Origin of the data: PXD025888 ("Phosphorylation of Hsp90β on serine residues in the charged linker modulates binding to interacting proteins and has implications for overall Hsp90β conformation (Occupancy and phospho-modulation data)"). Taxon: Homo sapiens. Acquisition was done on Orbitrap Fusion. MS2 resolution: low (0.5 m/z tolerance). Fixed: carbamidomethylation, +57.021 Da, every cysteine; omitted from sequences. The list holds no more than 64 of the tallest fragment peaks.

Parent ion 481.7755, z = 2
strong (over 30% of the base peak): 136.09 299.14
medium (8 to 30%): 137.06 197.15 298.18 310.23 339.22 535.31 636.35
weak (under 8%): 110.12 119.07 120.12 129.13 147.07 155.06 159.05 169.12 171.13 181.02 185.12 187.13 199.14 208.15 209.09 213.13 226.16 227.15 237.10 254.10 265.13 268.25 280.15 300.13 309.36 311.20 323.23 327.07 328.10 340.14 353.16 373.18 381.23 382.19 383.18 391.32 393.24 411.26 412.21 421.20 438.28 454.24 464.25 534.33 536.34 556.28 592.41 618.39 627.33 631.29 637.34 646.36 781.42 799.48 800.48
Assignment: YYTPVLAK[Label:13C(6)15N(2)] (high, 99%)
Molecular formula: C41[13C]6H71N7[15N]2O12
Theoretical neutral mass: 961.5364 Da
Intensity explained: 34%
Bond coverage: 7 of 7
From protein: Signal transducer and activator of transcription 5A (STAT5A, P42229)
Organism: Homo sapiens
Neutral mass: 961.536 Da
Stretches of unproven order: none
Assigned peaks:
mz,ion
155.06,y1
226.16,y2
339.22,y3
438.28,y4
535.31,y5
268.25,y5^2
636.35,y6
799.48,y7
327.07,b2
781.42,y7-18
299.14,a2
536.34,y5 13C
637.34,y6 13C
800.48,y7 13C